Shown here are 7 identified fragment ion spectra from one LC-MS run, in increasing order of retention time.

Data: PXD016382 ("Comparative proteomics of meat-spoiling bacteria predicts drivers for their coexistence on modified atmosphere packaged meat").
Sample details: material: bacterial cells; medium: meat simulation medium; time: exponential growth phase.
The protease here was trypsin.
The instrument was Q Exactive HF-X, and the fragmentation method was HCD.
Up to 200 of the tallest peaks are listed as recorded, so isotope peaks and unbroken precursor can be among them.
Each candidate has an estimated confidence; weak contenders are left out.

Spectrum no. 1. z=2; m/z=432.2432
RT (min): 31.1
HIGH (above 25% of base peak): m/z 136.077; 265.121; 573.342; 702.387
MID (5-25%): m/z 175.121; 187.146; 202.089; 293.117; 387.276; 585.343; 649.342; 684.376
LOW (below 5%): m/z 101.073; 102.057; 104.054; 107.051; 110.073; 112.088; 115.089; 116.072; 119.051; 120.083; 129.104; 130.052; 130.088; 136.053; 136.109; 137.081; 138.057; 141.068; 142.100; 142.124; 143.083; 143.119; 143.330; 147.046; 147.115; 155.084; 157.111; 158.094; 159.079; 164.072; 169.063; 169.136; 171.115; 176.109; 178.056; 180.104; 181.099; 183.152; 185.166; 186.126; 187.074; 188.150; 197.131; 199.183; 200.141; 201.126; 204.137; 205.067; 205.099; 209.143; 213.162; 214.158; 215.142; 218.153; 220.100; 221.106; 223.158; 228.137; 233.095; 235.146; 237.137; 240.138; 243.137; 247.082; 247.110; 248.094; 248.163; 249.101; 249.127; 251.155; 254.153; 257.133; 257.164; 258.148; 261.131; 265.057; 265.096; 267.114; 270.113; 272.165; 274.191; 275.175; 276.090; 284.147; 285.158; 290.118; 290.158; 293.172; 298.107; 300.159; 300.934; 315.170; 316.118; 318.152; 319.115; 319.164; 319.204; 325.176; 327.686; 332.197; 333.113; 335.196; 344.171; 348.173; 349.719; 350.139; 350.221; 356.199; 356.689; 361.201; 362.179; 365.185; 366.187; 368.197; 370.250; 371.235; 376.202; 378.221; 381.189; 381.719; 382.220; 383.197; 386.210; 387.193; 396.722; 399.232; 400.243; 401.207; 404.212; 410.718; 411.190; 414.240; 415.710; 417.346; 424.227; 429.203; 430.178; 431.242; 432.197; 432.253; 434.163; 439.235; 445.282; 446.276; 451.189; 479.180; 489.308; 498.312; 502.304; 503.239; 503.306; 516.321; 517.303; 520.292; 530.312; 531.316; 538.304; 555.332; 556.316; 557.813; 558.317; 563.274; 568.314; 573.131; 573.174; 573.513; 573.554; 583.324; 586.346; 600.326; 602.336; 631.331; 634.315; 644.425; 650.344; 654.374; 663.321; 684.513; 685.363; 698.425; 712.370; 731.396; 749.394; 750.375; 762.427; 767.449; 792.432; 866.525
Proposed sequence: TLM[Oxidation]GLNAK
Probability: 0.90
Theoretical neutral mass: 862.4582 Da; Mass error: +15.7 ppm; Bonds covered: 7 of 7
Marked peaks: 147.115 is y1 | 218.153 is y2 | 332.197 is y3 | 445.282 is y4 | 502.304 is y5 | 649.342 is y6 | 325.176 is y6^2 | 762.427 is y7 | 381.719 is y7^2 | 215.142 is b2 | 362.179 is b3 | 129.104 is y1-18 | 130.088 is y1-17 | 200.141 is y2-18 | 201.126 is y2-17 | 315.170 is y3-17 | 585.343 is y6-64 | 698.425 is y7-64 | 349.719 is y7-64^2 | 197.131 is b2-18 | 344.171 is b3-18 | 187.146 is a2 | 400.243 is p-64^2 | 104.054 is immonium M | 188.150 is a2+i | 350.221 is y7-64^2+i | 382.220 is y7^2+i | 503.306 is y5+i | 586.346 is y6-64+i | 650.344 is y6+i
Probably co-isolated: YEGEIVR (2+), giving 175.121 is y1 | 274.191 is y2 | 293.117 is b2 | 350.139 is b3 | 387.276 is y3 | 479.180 is b4 | 516.321 is y4 | 573.342 is y5 | 702.387 is y6

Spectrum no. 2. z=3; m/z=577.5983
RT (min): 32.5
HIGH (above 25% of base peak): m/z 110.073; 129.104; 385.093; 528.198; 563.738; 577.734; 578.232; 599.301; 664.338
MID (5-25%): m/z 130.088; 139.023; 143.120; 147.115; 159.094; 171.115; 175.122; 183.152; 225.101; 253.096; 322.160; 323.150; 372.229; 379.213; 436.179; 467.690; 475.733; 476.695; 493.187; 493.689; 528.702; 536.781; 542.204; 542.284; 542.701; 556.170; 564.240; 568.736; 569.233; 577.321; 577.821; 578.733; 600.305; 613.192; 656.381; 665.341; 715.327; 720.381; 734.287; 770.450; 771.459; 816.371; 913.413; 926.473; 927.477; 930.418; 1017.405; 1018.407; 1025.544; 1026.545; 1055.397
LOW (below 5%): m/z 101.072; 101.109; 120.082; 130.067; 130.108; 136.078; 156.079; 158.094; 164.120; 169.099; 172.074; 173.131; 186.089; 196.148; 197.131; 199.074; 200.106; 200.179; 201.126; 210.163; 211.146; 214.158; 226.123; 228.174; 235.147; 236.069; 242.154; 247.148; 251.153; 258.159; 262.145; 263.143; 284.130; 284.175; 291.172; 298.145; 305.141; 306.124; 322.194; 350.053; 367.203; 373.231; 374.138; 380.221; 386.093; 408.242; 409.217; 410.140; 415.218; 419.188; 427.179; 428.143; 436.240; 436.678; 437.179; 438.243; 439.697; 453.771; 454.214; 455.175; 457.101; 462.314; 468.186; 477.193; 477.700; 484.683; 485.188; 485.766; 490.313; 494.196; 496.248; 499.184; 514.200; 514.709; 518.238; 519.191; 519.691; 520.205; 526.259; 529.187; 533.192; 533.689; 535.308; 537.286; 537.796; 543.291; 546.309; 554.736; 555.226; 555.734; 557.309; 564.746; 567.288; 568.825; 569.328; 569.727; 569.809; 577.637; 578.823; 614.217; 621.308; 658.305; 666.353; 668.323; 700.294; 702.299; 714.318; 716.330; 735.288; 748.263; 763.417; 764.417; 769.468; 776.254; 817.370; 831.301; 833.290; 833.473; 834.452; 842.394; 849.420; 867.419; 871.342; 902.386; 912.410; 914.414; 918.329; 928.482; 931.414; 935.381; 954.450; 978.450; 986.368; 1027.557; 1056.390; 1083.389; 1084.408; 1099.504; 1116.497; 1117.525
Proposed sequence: VANGSDAWNTGGADMHK
Probability: 0.90
Theoretical neutral mass: 1729.7478 Da; Mass error: +14.6 ppm; Bonds covered: 9 of 16
Marked peaks: 147.115 is y1 | 284.175 is y2 | 415.218 is y3 | 658.305 is y6 | 715.327 is y7 | 816.371 is y8 | 930.418 is y9 | 1116.497 is y10 | 171.115 is b2 | 129.104 is y1-18 | 130.088 is y1-17 | 912.410 is y9-18 | 143.120 is a2 | 101.109 is immonium K | 110.073 is immonium H | 159.094 is immonium W | 130.108 is y1-18+i | 716.330 is y7+i | 817.370 is y8+i | 931.414 is y9+i

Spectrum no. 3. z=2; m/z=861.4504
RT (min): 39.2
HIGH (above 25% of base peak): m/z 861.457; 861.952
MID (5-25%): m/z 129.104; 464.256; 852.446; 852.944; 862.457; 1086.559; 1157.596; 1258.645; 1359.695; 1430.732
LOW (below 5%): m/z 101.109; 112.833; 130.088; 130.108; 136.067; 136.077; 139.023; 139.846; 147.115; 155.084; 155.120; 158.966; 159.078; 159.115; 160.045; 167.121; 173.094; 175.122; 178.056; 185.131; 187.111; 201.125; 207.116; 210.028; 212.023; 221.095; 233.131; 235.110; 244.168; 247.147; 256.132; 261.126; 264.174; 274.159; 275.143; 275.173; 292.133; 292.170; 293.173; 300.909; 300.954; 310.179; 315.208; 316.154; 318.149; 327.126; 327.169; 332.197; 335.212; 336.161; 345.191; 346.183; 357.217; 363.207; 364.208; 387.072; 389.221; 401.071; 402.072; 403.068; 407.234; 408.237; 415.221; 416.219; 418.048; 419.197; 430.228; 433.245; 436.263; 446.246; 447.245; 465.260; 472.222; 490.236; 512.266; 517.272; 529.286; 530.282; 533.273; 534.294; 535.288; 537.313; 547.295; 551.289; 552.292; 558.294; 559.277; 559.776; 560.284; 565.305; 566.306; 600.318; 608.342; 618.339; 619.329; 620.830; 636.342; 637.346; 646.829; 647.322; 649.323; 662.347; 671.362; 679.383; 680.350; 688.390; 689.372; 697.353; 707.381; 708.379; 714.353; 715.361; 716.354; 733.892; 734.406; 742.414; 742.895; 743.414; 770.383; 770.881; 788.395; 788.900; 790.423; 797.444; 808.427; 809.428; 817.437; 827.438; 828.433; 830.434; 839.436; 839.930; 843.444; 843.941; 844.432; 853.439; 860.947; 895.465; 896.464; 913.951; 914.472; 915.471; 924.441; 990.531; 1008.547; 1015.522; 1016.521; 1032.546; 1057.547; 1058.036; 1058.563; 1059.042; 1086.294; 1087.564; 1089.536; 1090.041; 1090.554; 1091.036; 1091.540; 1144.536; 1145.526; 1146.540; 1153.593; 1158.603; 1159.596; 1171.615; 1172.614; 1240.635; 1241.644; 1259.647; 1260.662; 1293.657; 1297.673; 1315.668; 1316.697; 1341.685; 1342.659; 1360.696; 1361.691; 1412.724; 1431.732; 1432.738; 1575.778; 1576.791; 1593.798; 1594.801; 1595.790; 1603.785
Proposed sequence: KYATTAATSLYSGPYK
Probability: 0.99
Theoretical neutral mass: 1720.8672 Da; Mass error: +11.1 ppm; Bonds covered: 15 of 15
Marked peaks: 147.115 is y1 | 310.179 is y2 | 407.234 is y3 | 551.289 is y5 | 714.353 is y6 | 827.438 is y7 | 914.472 is y8 | 1015.522 is y9 | 1086.559 is y10 | 1157.596 is y11 | 1359.695 is y13 | 680.350 is y13^2 | 1430.732 is y14 | 1593.798 is y15 | 292.170 is b2 | 363.207 is b3 | 464.256 is b4 | 565.305 is b5 | 636.342 is b6 | 707.381 is b7 | 808.427 is b8 | 895.465 is b9 | 1008.547 is b10 | 1171.615 is b11 | 1258.645 is b12 | 1315.668 is b13 | 1412.724 is b14 | 1575.778 is b15 | 788.395 is b15^2 | 129.104 is y1-18 | 130.088 is y1-17 | 389.221 is y3-18 | 533.273 is y5-18 | 1341.685 is y13-18 | 1342.659 is y13-17 | 274.159 is b2-18 | 275.143 is b2-17 | 346.183 is b3-17 | 446.246 is b4-18 | 547.295 is b5-18 | 689.372 is b7-18 | 790.423 is b8-18 | 990.531 is b10-18 | 1153.593 is b11-18 | 1240.635 is b12-18 | 101.109 is a1 | 264.174 is a2 | 335.212 is a3 | 436.263 is a4 | 537.313 is a5 | 679.383 is a7 | 852.446 is p-18^2 | 155.084 is internal GP | 173.094 is internal AT | 201.125 is internal SL | 207.116 is internal YA-28 | 233.131 is internal PY-28 | 235.110 is internal YA | 261.126 is internal PY | 318.149 is internal GPY | 336.161 is internal YAT | 136.077 is immonium Y | 130.108 is y1-18+i | 293.173 is b2+i | 364.208 is b3+i | 408.237 is y3+i | 447.245 is b4-18+i | 465.260 is b4+i | 552.292 is y5+i | 566.306 is b5+i | 637.346 is b6+i | 708.379 is b7+i | 715.361 is y6+i | 788.900 is b15^2+i | 809.428 is b8+i | 852.944 is p-18^2+i | 853.439 is p-18^2+2i | 896.464 is b9+i | 915.471 is y8+i | 1016.521 is y9+i | 1087.564 is y10+i | 1158.603 is y11+i | 1159.596 is y11+2i | 1172.614 is b11+i | 1241.644 is b12-18+i | 1259.647 is b12+i | 1360.696 is y13+i | 1361.691 is y13+2i | 1431.732 is y14+i | 1432.738 is y14+2i | 1576.791 is b15+i | 1594.801 is y15+i

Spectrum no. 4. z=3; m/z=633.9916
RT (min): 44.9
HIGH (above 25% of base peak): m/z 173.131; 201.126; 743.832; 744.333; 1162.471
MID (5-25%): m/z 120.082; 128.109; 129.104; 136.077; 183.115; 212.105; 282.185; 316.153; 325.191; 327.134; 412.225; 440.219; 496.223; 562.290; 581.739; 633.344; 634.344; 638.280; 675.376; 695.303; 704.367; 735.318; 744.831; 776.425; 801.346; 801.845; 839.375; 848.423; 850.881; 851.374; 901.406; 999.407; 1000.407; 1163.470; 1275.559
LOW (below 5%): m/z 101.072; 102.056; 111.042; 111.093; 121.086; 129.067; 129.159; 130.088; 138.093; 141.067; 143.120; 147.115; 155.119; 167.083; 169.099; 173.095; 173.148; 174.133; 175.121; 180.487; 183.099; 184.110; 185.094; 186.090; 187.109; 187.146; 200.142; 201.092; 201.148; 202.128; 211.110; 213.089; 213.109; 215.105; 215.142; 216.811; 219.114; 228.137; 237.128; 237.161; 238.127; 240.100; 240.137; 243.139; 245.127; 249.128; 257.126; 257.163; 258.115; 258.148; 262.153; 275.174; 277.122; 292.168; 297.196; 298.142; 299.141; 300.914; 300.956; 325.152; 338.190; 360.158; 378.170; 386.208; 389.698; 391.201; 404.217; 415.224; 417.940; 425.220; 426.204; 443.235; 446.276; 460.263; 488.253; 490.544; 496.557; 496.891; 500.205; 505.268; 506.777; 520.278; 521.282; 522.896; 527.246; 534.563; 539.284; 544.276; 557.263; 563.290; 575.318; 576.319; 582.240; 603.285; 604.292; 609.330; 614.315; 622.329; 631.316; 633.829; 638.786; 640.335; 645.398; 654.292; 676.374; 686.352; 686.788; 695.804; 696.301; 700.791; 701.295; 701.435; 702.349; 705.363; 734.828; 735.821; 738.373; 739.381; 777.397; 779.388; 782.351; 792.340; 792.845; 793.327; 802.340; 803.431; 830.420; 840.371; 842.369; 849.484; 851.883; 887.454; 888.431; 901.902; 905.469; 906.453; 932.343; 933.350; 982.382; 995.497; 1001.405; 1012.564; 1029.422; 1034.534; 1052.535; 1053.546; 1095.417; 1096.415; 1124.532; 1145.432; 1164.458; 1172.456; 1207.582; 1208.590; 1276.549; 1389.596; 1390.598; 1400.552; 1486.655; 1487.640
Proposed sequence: YKEVQEAFETLGTEQK
Probability: 0.90
Theoretical neutral mass: 1898.9262 Da; Mass error: +14.1 ppm; Bonds covered: 12 of 15
Marked peaks: 147.115 is y1 | 275.174 is y2 | 138.093 is y2^2 | 404.217 is y3 | 505.268 is y4 | 562.290 is y5 | 675.376 is y6 | 338.190 is y6^2 | 776.425 is y7 | 905.469 is y8 | 1052.535 is y9 | 292.168 is b2 | 211.110 is b3^2 | 520.278 is b4 | 848.423 is b7 | 995.497 is b8 | 1124.532 is b9 | 129.104 is y1-18 | 130.088 is y1-17 | 257.163 is y2-18 | 258.148 is y2-17 | 386.208 is y3-18 | 544.276 is y5-18 | 887.454 is y8-18 | 1034.534 is y9-18 | 631.316 is b5-17 | 830.420 is b7-18 | 1207.582 is b10-18 | 101.072 is immonium Q | 102.056 is immonium E | 120.082 is immonium F | 136.077 is immonium Y | 121.086 is immonium F+i | 521.282 is b4+i | 563.290 is y5+i | 676.374 is y6+i | 1053.546 is y9+i | 1208.590 is b10-18+i
Probably co-isolated: TYDNHDDAYVEEALSR (3+), giving 175.121 is y1 | 262.153 is y2 | 446.276 is y4 | 575.318 is y5 | 704.367 is y6 | 803.431 is y7 | 932.343 is b8 | 1095.417 is b9

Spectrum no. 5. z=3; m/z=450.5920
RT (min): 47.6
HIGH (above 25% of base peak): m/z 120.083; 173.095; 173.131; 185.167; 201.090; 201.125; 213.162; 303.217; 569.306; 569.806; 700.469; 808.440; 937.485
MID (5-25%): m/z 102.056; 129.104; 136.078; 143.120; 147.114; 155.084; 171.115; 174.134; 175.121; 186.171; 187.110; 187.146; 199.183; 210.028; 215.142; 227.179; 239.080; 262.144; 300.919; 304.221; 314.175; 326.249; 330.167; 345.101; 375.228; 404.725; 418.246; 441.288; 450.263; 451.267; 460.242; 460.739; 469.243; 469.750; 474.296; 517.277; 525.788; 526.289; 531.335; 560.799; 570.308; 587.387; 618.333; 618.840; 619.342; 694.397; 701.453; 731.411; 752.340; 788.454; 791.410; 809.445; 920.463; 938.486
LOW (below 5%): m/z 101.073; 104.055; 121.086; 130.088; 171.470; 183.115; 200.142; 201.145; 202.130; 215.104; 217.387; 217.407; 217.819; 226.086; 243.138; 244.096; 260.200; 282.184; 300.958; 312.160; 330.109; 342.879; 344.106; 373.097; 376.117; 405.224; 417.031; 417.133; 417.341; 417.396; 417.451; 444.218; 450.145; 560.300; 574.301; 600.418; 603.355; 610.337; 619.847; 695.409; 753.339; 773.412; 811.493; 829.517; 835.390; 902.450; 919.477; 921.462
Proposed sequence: IVSLENYLDKR
Probability: 0.99
Theoretical neutral mass: 1348.7351 Da; Mass error: +14.1 ppm; Bonds covered: 10 of 10
Marked peaks: 175.121 is y1 | 303.217 is y2 | 418.246 is y3 | 531.335 is y4 | 694.397 is y5 | 808.440 is y6 | 404.725 is y6^2 | 937.485 is y7 | 469.243 is y7^2 | 525.788 is y8^2 | 569.306 is y9^2 | 618.840 is y10^2 | 213.162 is b2 | 791.410 is y6-17 | 919.477 is y7-18 | 920.463 is y7-17 | 460.242 is y7-18^2 | 517.277 is y8-17^2 | 560.300 is y9-18^2 | 282.184 is b3-18 | 185.167 is a2 | 173.131 is internal SL-28 | 183.115 is internal SL-18 | 187.110 is internal VS | 201.125 is internal SL | 215.142 is internal LE-28 | 226.086 is internal EN-18 | 243.138 is internal LE | 244.096 is internal EN | 312.160 is internal SLE-18 | 330.167 is internal SLE | 102.056 is immonium E | 136.078 is immonium Y | 174.134 is internal SL-28+i | 186.171 is a2+i | 202.130 is internal SL+i | 304.221 is y2+i | 405.224 is y6^2+i | 460.739 is y7-18^2+i | 526.289 is y8^2+i | 569.806 is y9^2+i | 570.308 is y9^2+2i | 619.342 is y10^2+i | 619.847 is y10^2+2i | 809.445 is y6+i | 921.462 is y7-17+i | 938.486 is y7+i
Probably co-isolated: AELLVLDK (2+), giving 147.114 is y1 | 201.090 is b2 | 262.144 is y2 | 314.175 is b3 | 375.228 is y3 | 474.296 is y4 | 587.387 is y5 | 700.469 is y6 | 829.517 is y7

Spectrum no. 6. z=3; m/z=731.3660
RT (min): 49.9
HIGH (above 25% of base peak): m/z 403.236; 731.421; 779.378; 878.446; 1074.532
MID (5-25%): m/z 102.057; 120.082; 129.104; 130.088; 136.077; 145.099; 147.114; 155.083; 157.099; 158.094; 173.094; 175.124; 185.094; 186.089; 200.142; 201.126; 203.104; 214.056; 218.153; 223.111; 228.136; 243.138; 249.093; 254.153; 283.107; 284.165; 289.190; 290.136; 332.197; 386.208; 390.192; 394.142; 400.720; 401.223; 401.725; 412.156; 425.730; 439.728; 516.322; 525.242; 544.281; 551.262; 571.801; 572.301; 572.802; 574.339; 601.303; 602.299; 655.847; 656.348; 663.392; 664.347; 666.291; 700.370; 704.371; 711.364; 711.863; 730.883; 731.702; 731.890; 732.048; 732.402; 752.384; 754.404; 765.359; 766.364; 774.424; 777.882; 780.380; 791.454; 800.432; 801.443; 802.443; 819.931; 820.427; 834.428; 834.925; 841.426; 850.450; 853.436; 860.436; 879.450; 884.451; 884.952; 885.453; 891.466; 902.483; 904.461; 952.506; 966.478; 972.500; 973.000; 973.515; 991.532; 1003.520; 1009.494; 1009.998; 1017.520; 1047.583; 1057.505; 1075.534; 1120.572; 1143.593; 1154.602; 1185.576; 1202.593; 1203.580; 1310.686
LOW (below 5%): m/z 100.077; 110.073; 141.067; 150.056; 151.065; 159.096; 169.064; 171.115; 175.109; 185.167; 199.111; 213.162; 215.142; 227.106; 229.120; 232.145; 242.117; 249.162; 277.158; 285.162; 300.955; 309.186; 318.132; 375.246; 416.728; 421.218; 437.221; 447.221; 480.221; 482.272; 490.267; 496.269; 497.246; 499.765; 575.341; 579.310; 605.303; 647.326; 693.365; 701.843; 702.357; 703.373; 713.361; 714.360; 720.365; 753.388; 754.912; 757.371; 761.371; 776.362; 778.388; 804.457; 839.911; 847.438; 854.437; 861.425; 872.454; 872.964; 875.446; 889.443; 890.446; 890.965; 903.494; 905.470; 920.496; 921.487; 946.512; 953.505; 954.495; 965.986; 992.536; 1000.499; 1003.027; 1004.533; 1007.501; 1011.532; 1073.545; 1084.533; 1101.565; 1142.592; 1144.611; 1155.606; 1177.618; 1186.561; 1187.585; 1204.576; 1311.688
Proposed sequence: TM[Oxidation]YILDEPTTGLHVDDISR
Probability: 0.99
Theoretical neutral mass: 2191.0467 Da; Mass error: +13.4 ppm; Bonds covered: 15 of 18
Marked peaks: 175.124 is y1 | 375.246 is y3 | 490.267 is y4 | 605.303 is y5 | 704.371 is y6 | 841.426 is y7 | 421.218 is y7^2 | 954.495 is y8 | 1011.532 is y9 | 1310.686 is y12 | 655.847 is y12^2 | 720.365 is y13^2 | 777.882 is y14^2 | 834.428 is y15^2 | 890.965 is y16^2 | 972.500 is y17^2 | 249.093 is b2 | 412.156 is b3 | 525.242 is b4 | 965.986 is b17^2 | 1009.494 is b18^2 | 158.094 is y1-17 | 647.326 is y12-17^2 | 711.364 is y13-18^2 | 185.094 is b2-64 | 394.142 is b3-18 | 1000.499 is b18-18^2 | 497.246 is a4 | 102.057 is immonium E | 110.073 is immonium H | 136.077 is immonium Y | 159.096 is y1-17+i | 656.348 is y12^2+i | 711.863 is y13-18^2+i | 778.388 is y14^2+i | 834.925 is y15^2+i | 891.466 is y16^2+i | 973.000 is y17^2+i | 1009.998 is b18^2+i | 1311.688 is y12+i

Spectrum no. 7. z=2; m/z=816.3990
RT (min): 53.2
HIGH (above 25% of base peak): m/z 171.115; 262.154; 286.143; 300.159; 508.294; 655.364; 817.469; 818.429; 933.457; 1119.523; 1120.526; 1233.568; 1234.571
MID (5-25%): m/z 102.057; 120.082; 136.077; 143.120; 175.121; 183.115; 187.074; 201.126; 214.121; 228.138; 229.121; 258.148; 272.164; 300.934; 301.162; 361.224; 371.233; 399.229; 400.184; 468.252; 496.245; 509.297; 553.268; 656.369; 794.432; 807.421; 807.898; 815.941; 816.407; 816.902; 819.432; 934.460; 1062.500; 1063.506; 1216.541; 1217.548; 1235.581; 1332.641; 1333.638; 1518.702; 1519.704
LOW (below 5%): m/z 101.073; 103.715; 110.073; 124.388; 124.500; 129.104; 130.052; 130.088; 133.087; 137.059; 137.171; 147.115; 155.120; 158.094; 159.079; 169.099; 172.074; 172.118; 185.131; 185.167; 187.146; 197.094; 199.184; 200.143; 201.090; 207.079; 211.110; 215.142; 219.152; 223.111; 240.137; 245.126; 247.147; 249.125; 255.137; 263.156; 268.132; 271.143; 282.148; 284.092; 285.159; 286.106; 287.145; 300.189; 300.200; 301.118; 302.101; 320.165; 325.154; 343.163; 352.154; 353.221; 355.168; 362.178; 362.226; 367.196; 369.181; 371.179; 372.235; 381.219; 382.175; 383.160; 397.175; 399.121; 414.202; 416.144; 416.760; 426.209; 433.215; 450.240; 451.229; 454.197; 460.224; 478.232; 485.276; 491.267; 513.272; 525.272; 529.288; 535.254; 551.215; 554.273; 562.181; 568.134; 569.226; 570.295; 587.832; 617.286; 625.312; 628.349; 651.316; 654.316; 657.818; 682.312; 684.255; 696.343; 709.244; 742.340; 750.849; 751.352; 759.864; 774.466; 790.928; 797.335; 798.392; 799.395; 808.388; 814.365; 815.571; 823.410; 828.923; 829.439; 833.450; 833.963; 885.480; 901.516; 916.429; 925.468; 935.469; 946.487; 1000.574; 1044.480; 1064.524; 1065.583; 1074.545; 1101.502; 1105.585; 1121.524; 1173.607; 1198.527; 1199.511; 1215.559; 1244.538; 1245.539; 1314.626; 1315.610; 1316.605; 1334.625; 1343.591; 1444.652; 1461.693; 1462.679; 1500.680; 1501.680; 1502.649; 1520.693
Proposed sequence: IGEVNGEDYFFVSR
Probability: 0.99
Theoretical neutral mass: 1630.7627 Da; Mass error: +12.7 ppm; Bonds covered: 13 of 13
Marked peaks: 175.121 is y1 | 262.154 is y2 | 361.224 is y3 | 508.294 is y4 | 655.364 is y5 | 818.429 is y6 | 933.457 is y7 | 1062.500 is y8 | 1119.523 is y9 | 1233.568 is y10 | 617.286 is y10^2 | 1332.641 is y11 | 1461.693 is y12 | 1518.702 is y13 | 171.115 is b2 | 300.159 is b3 | 399.229 is b4 | 513.272 is b5 | 570.295 is b6 | 814.365 is b8 | 158.094 is y1-17 | 245.126 is y2-17 | 491.267 is y4-17 | 916.429 is y7-17 | 1215.559 is y10-18 | 1216.541 is y10-17 | 1314.626 is y11-18 | 1315.610 is y11-17 | 657.818 is y11-18^2 | 1444.652 is y12-17 | 1501.680 is y13-17 | 750.849 is y13-18^2 | 282.148 is b3-18 | 381.219 is b4-18 | 496.245 is b5-17 | 553.268 is b6-17 | 682.312 is b7-17 | 797.335 is b8-17 | 143.120 is a2 | 272.164 is a3 | 371.233 is a4 | 485.276 is a5 | 159.079 is internal GE-28 | 172.074 is internal NG | 187.074 is internal GE | 201.126 is internal EV-28 | 211.110 is internal EV-18 | 214.121 is internal VN | 219.152 is internal FV-28 | 229.121 is internal EV | 247.147 is internal FV | 268.132 is internal GEV-18 | 271.143 is internal VNG | 284.092 is internal GED-18 | 286.143 is internal GEV | 301.118 is internal NGE | 302.101 is internal GED | 325.154 is internal EVN-18 | 343.163 is internal EVN | 416.144 is internal NGED | 102.057 is immonium E | 120.082 is immonium F | 136.077 is immonium Y | 172.118 is b2+i | 263.156 is y2+i | 287.145 is internal GEV+i | 362.226 is y3+i | 372.235 is a4+i | 509.297 is y4+i | 554.273 is b6-17+i | 656.369 is y5+i | 751.352 is y13-18^2+i | 819.432 is y6+i | 934.460 is y7+i | 935.469 is y7+2i | 1063.506 is y8+i | 1120.526 is y9+i | 1121.524 is y9+2i | 1217.548 is y10-17+i | 1234.571 is y10+i | 1235.581 is y10+2i | 1316.605 is y11-17+i | 1333.638 is y11+i | 1519.704 is y13+i